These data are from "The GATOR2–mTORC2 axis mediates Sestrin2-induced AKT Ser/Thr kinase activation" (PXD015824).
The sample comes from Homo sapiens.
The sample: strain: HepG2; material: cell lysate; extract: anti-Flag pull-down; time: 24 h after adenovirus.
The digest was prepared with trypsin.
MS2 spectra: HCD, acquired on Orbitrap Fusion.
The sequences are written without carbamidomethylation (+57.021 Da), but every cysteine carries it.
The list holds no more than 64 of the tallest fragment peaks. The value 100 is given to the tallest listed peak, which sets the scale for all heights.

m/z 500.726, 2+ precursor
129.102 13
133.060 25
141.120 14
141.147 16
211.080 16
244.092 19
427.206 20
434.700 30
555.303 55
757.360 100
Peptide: DQSDKHDR (0.90)
Monoisotopic mass: 999.4370 Da; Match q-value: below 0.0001; Source protein: Pre-mRNA-splicing factor 38B (PRPF38B, Q5VTL8); Position in protein: 517-524; Organism: Homo sapiens; Precursor neutral mass: 999.437 Da; Residues whose order the peaks leave open: D1-Q2, S3-D4, H6-R8
Ions assigned:
244.092  b2
427.206  y3
434.700  y7-NH3^2+
555.303  y4
757.360  y6